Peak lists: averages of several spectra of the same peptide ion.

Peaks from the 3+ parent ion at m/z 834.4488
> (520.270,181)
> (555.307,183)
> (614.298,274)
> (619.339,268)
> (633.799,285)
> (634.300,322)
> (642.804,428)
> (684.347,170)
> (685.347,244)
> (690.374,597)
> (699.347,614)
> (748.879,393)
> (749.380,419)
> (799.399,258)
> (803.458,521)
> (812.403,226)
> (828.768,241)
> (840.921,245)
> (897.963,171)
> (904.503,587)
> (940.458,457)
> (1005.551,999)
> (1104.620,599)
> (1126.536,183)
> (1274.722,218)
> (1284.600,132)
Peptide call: KTEPVEGAQWTGIVTTIAVEMLK
P(correct): 0.99
PTMs: none
Formula: C112H185N27O35S
Bond coverage: 14 of 22
Stretches of unproven order: K1-V5, G7-A8, E20-K23
Fragment ions:
y9	1005.551
b13^2	699.347
y10	1104.620
y6	690.374
y8	904.503
y7	803.458
b9	940.458
b12^2	642.804
b14^2 iso1	749.380
b14^2	748.879
b12-H2O^2 iso1	634.300
b12-H2O^2	633.799
b11^2	614.298
y5	619.339
b15^2	799.399
b16-H2O^2	840.921
p-NH3^3	828.768
b8	812.403
y12	1274.722
b10	1126.536
b5	555.307
y4	520.270
b6	684.347
b12	1284.600

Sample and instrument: The biological material was derived from Zea mays. Fragmentation used: CID.